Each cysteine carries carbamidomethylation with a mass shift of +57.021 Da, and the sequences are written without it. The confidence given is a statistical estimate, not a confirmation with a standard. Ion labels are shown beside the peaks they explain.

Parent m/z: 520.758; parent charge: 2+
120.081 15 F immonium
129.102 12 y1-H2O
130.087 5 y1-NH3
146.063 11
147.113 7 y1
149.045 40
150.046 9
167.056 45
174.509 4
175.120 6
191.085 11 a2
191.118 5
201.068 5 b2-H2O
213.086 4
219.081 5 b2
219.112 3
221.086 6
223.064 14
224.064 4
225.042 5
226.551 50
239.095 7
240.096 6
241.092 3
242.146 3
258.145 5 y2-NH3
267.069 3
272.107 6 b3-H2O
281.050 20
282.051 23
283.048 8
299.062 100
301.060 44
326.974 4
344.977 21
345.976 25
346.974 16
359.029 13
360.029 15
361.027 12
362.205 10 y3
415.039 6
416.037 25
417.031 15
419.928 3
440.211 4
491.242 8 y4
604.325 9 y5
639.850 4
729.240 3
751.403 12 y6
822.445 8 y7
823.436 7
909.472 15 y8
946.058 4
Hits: {"MSAFLESQK": "99%"}
Mods: none | Elemental formula: C45H73N11O15S | Monoisotopic mass: 1039.5008 Da | Matched intensity: 18% | From protein: GST N-terminal domain-containing protein (FOMPIDRAFT_1035256, S8FZQ2) | Residues: 206-214 | Neutral mass: 1039.501 Da | Order not shown by the fragments: S7-Q8

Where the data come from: Sample: Fomitopsis pinicola. The protease here was trypsin. Instrument of acquisition: Orbitrap Exploris 480.